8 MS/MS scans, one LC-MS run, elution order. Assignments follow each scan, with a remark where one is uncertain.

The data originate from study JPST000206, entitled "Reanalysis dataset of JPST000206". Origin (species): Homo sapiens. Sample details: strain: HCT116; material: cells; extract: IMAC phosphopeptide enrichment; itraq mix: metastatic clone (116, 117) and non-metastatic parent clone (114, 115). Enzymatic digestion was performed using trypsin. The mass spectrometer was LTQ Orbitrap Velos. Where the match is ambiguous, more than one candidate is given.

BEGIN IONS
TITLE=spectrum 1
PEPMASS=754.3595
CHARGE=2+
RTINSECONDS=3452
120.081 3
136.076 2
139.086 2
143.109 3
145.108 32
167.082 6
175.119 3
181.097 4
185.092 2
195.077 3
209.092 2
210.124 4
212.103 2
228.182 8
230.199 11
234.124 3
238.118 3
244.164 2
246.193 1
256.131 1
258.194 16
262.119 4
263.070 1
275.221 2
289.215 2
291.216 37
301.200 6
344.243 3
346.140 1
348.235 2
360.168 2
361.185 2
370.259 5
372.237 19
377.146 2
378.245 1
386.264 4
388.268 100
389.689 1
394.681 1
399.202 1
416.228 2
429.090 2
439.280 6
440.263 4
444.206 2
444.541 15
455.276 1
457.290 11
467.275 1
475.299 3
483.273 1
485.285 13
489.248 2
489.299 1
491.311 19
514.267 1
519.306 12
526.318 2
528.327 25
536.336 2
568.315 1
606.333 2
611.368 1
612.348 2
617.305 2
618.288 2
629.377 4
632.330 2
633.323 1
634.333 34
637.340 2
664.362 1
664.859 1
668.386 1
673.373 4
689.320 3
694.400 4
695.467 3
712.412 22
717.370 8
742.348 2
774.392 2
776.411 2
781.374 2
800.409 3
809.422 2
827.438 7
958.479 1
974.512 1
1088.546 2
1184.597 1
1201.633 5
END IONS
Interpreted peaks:
  291.22 y1
  388.27 y2
  258.19 b1
  372.24 b2
  519.31 b3
  634.33 b4
  781.37 b5
  370.26 y2-18
  457.29 y3-98
  528.33 y4-98
  629.38 y5-98
  776.41 y6-98
  617.31 b4-17
  717.37 b5-64
  230.20 a1
  344.24 a2
  491.31 a3
  606.33 a4
  234.12 int. NF-28
  262.12 int. NF
  263.07 int. DM[Oxidation]
  377.15 int. NFD
  120.08 immonium F
  145.11 tag ion
Proposed peptide: [iTRAQ4plex]-LNFDM[Oxidation]TAS[Phospho]PK[iTRAQ4plex]
Probability: 0.90
Alternatives: [iTRAQ4plex]-LNFDM[Oxidation]T[Phospho]ASPK[iTRAQ4plex] (0.05)
Localization is not certain.
Calculated monoisotopic mass: 1506.7033 Da | Matched intensity: 63% | Cleavages seen: 7 of 9

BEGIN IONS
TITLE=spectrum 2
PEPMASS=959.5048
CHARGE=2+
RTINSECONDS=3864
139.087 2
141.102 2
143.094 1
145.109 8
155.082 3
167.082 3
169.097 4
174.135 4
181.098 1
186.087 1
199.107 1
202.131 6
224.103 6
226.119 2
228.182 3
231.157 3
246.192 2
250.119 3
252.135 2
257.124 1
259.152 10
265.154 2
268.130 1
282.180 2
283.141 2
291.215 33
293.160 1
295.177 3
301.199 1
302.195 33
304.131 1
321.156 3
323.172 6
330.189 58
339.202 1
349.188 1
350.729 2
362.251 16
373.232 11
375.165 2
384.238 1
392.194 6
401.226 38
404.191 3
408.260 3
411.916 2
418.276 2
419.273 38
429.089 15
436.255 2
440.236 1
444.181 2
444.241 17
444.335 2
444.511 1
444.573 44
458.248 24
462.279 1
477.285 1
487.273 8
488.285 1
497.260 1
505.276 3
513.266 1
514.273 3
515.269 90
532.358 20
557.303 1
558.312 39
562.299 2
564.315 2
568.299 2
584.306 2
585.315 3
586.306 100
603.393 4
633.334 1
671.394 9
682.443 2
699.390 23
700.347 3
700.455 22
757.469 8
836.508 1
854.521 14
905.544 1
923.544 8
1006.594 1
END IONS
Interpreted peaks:
  291.22 y1
  362.25 y2
  419.27 y3
  532.36 y4
  603.39 y5
  757.47 y7
  854.52 y8
  202.13 b1
  259.15 b2
  330.19 b3
  401.23 b4
  458.25 b5
  515.27 b6
  586.31 b7
  699.39 b8
  923.54 y9-98
  462.28 y9-98^2+
  440.24 b5-18
  497.26 b6-18
  568.30 b7-18
  174.14 a1
  231.16 a2
  302.20 a3
  373.23 a4
  487.27 a6
  558.31 a7
  671.39 a8
  141.10 int. PA-28
  155.08 int. PG
  169.10 int. PA
  181.10 int. PT-18
  186.09 int. AGG
  199.11 int. PT
  226.12 int. GPA
  252.14 int. PGP
  257.12 int. GAAG
  282.18 int. ALP
  323.17 int. PGPA
  339.20 int. GALP
  436.26 int. PGPAL
  145.11 tag ion
  488.29 a6 isotope
Proposed peptide: [iTRAQ4plex]-GGAAGGALPTS[Phospho]PGPALGAK[iTRAQ4plex]
Probability: 0.95
Calculated monoisotopic mass: 1916.9965 Da | Matched intensity: 78% | Cleavages seen: 15 of 18

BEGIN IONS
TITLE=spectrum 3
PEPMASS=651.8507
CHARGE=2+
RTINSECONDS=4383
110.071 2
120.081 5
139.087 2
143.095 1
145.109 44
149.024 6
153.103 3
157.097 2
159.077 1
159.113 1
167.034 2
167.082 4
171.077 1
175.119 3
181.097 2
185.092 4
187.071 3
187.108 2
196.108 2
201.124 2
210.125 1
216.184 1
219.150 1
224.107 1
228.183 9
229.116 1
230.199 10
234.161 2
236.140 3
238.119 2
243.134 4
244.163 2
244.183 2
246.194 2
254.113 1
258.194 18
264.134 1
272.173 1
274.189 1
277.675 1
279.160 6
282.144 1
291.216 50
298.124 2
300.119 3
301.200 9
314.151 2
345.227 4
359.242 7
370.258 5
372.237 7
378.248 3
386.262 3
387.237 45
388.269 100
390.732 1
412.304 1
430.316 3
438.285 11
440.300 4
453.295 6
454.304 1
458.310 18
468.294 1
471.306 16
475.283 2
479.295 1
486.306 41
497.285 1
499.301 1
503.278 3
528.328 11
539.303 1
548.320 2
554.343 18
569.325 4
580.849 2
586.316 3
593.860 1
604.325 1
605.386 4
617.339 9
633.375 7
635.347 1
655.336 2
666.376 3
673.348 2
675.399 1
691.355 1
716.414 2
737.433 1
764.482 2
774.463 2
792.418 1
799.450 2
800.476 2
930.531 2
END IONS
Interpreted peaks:
  291.22 y1
  388.27 y2
  258.19 b1
  387.24 b2
  486.31 b3
  633.38 b4
  274.19 y1-17
  370.26 y2-18
  471.31 y3-98
  468.29 b3-18
  716.41 b5-18
  230.20 a1
  359.24 a2
  458.31 a3
  605.39 a4
  201.12 int. EV-28
  229.12 int. EV
  120.08 immonium F
  145.11 tag ion
Proposed peptide: [iTRAQ4plex]-LEVFTT[Phospho]PK[iTRAQ4plex]
Probability: 0.95
Calculated monoisotopic mass: 1301.6876 Da | Matched intensity: 63% | Cleavages seen: 6 of 7

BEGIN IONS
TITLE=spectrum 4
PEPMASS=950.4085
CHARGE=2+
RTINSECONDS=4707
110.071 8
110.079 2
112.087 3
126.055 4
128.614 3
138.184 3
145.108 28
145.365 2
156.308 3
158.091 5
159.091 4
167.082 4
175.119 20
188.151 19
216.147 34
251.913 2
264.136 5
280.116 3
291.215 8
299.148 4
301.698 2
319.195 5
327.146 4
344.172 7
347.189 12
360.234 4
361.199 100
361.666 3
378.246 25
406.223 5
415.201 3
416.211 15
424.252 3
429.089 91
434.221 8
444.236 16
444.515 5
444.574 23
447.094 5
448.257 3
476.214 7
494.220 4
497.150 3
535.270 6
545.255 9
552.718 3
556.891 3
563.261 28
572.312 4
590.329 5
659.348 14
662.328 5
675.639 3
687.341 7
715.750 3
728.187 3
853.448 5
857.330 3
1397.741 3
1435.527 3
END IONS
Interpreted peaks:
  175.12 y1
  361.20 y2
  216.15 b1
  347.19 b2
  434.22 b3
  563.26 b4
  662.33 b5
  158.09 y1-17
  344.17 y2-17
  416.21 b3-18
  545.26 b4-18
  188.15 a1
  319.20 a2
  406.22 a3
  535.27 a4
  110.07 immonium H
  112.09 immonium R-17
  159.09 immonium W
  145.11 tag ion
Proposed peptide: [iTRAQ4plex]-AMSEVTS[Phospho]LHEDDWR
Probability: 0.55
Alternatives: [iTRAQ4plex]-AMSEVT[Phospho]SLHEDDWR (0.45)
Localization is not certain.

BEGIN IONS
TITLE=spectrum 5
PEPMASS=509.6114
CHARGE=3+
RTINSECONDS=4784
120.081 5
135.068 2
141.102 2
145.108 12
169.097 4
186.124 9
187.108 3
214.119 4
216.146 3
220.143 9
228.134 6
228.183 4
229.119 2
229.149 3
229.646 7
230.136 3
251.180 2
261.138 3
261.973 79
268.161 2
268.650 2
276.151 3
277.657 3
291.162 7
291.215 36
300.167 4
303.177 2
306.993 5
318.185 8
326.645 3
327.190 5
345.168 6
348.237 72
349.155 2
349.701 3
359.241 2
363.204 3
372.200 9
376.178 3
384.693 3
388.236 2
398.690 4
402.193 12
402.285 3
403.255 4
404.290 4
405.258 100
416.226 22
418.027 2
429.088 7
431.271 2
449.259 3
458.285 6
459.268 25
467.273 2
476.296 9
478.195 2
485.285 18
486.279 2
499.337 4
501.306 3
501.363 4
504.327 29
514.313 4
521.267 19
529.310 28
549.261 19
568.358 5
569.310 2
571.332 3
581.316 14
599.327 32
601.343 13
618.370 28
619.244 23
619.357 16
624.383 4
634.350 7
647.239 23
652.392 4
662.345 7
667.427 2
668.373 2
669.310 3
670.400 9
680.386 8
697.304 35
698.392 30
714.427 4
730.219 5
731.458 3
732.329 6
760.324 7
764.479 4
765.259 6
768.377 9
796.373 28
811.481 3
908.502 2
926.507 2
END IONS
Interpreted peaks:
  291.22 y1
  348.24 y2
  405.26 y3
  504.33 y4
  618.37 y5
  731.46 y6
  216.15 b1
  303.18 b2
  697.30 b5
  796.37 b6
  601.34 y5-17
  714.43 y6-17
  372.20 b3-98
  485.29 b4-98
  599.33 b5-98
  698.39 b6-98
  811.48 b7-98
  669.31 a5
  768.38 a6
  186.12 int. NV-28
  214.12 int. NV
  228.13 int. LN
  145.11 tag ion
Proposed peptide: [iTRAQ4plex]-ASS[Phospho]LNVLNVGGK[iTRAQ4plex]
Probability: 0.95
Alternatives: [iTRAQ4plex]-AS[Phospho]SLNVLNVGGK[iTRAQ4plex] (0.05)
Localization is not certain.
Calculated monoisotopic mass: 1525.8109 Da | Matched intensity: 47% | Cleavages seen: 9 of 11

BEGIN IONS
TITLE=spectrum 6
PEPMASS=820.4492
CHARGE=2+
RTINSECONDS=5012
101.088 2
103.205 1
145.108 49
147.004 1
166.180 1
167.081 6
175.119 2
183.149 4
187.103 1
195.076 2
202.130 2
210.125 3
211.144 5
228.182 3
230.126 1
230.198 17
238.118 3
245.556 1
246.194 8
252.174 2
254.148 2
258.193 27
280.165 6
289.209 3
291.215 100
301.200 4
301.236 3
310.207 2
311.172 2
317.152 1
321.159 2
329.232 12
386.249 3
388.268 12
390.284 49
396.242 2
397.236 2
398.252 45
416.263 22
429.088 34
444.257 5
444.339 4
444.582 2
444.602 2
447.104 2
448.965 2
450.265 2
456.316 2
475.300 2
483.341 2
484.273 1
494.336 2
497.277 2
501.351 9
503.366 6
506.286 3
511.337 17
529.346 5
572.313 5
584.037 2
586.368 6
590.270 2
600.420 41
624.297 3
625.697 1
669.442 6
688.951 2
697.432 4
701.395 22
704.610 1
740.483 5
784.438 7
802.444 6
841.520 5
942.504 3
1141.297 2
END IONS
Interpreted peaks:
  291.22 y1
  390.28 y2
  503.37 y3
  600.42 y4
  258.19 b1
  329.23 b2
  416.26 b3
  529.35 b4
  586.37 b5
  701.40 b6
  802.44 b7
  669.44 y5-98
  740.48 y6-98
  841.52 y7-98
  398.25 b3-18
  511.34 b4-18
  784.44 b7-18
  942.50 b9-98
  230.20 a1
  301.24 a2
  388.27 a3
  501.35 a4
  183.15 int. PL-28
  211.14 int. PL
  310.21 int. PLV
  145.11 tag ion
Proposed peptide: [iTRAQ4plex]-LASLGDTAS[Phospho]PLVK[iTRAQ4plex]
Probability: 0.99
Calculated monoisotopic mass: 1638.8837 Da | Matched intensity: 76% | Cleavages seen: 11 of 12

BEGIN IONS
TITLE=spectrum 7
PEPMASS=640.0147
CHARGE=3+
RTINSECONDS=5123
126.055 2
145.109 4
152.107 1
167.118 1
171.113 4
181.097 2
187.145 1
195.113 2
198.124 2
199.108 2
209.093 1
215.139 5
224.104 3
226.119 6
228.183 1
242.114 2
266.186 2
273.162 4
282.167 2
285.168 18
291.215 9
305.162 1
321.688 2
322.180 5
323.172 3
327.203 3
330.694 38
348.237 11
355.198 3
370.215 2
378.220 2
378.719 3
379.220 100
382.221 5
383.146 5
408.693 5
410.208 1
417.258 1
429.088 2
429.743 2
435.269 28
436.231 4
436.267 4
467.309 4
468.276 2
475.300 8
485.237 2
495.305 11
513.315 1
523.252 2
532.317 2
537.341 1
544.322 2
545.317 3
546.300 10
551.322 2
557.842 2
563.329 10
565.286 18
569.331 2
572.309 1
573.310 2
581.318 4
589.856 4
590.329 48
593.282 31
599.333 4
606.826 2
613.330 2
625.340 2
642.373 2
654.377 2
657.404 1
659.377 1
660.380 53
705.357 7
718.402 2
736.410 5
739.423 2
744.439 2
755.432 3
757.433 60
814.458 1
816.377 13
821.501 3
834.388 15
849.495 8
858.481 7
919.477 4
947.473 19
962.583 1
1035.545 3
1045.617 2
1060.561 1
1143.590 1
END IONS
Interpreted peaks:
  291.22 y1
  348.24 y2
  435.27 y3
  563.33 y4
  282.17 y4^2+
  660.38 y5
  330.69 y5^2+
  757.43 y6
  379.22 y6^2+
  858.48 y7
  429.74 y7^2+
  383.15 b2
  593.28 b4
  834.39 b7
  947.47 b8
  1060.56 b9
  417.26 y3-18
  545.32 y4-18
  546.30 y4-17
  273.16 y4-18^2+
  642.37 y5-18
  321.69 y5-18^2+
  322.18 y5-17^2+
  739.42 y6-18
  370.22 y6-18^2+
  654.38 y12-18^2+
  285.17 b2-98
  382.22 b3-98
  495.31 b4-98
  736.41 b7-98
  816.38 b7-18
  849.50 b8-98
  962.58 b9-98
  1143.59 b10-18
  565.29 a4
  919.48 a8
  167.12 int. PP-28
  171.11 int. GL
  181.10 int. TP-18
  187.15 int. LT-28
  195.11 int. PP
  198.12 int. PQ-28
  199.11 int. TP
  215.14 int. LT
  224.10 int. PSG-18
  226.12 int. PQ
  242.11 int. PSG
  323.17 int. PPQ
  355.20 int. LPSG
  410.21 int. PPQS
  468.28 int. PSGLL
  569.33 int. PSGLLT
  145.11 tag ion
  436.27 y3 isotope
Proposed peptide: [iTRAQ4plex]-AS[Phospho]PLPSGLLTPPQSGK[iTRAQ4plex]
Probability: 0.99
Calculated monoisotopic mass: 1917.0216 Da | Matched intensity: 79% | Cleavages seen: 11 of 15

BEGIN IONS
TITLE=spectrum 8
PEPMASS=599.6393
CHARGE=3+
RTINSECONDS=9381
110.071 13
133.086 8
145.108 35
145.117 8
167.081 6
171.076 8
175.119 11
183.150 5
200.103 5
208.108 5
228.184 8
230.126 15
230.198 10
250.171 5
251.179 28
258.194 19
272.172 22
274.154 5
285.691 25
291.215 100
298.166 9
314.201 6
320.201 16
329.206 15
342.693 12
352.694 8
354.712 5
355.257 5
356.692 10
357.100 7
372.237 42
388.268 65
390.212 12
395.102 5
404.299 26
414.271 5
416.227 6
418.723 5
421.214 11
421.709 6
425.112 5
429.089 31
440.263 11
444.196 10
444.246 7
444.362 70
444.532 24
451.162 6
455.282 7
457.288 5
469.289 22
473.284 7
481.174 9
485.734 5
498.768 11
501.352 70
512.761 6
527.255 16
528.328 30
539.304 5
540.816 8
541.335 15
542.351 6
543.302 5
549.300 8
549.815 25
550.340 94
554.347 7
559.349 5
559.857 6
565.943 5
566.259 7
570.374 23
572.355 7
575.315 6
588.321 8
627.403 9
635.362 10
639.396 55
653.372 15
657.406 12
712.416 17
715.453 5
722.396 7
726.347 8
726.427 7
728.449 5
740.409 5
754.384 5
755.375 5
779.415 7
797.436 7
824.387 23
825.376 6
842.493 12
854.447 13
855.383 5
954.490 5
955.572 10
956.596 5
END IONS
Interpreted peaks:
  291.22 y1
  404.30 y2
  501.35 y3
  251.18 y3^2+
  755.38 y5
  421.71 y6^2+
  258.19 b1
  372.24 b2
  469.29 b3
  653.37 b5
  740.41 b6
  797.44 b7
  854.45 b8
  570.37 y4-98
  285.69 y4-98^2+
  657.41 y5-98
  329.21 y5-98^2+
  635.36 b5-18
  722.40 b6-18
  779.42 b7-18
  230.20 a1
  712.42 a6
  145.11 tag ion
Proposed peptide: [iTRAQ4plex]-INPPSSGGTSSS[Phospho]PIK[iTRAQ4plex]
Probability: 0.95
Calculated monoisotopic mass: 1795.8961 Da | Matched intensity: 35% | Cleavages seen: 12 of 14